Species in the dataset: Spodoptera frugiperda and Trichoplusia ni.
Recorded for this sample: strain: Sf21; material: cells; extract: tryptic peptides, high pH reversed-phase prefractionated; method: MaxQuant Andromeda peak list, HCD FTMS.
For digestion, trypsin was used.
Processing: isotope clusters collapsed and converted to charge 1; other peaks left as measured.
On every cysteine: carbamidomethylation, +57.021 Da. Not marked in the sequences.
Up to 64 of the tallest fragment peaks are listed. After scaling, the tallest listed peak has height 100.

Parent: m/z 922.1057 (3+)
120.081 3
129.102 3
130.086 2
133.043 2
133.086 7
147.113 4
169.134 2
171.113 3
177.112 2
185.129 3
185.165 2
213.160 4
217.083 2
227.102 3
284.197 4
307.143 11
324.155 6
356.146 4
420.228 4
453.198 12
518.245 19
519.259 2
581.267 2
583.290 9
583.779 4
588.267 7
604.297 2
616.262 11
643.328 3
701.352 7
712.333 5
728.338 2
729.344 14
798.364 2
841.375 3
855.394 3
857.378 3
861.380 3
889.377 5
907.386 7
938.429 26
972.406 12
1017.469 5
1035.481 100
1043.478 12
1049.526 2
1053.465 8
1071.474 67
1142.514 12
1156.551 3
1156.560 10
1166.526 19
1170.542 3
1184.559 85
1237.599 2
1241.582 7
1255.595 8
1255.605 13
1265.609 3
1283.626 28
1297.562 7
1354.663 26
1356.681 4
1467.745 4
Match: SELGGHFEDVIVALMMPPEEYLCK (near certain)
PTMs: only the fixed ones; Elemental formula: C123H190N28O38S3; Calculated monoisotopic mass: 2763.2958 Da; Error: -0.2 ppm; Matched intensity: 84%; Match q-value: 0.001; Observed mass: 2763.295 Da
Fragment assignments: 1035.481 y8, 1184.559 b11, 1071.474 b10, 1283.626 b12, 938.429 y7, 1354.663 b13, 1166.526 y9, 518.245 y8++, 729.344 int. PPEEYL, 453.198 int. PPEE, 1043.478 a10, 972.406 b9, 616.262 int. PPEEY, 307.143 y2, 1156.560 a11, 583.290 y4, 1053.465 b10-H2O, 1297.562 y10, 324.155 int. PPE, 712.333 y5, 1017.469 y8-H2O, 420.228 y3, 147.113 y1, 1467.745 b14, 213.160 int. VI, 356.146 int. PEE, 583.779 b11-H2O++, 284.197 int. IVA, 857.378 b8, 171.113 int. LG, 1265.609 b12-H2O, 841.375 y6, 120.081 immonium F, 185.129 int. AL, 129.102 y1-H2O, 227.102 int. PE, 217.083 b2, 185.165 int. VI-CO, 130.086 y1-NH3, 581.267 b6, 133.043 immonium C(cam), 728.338 b7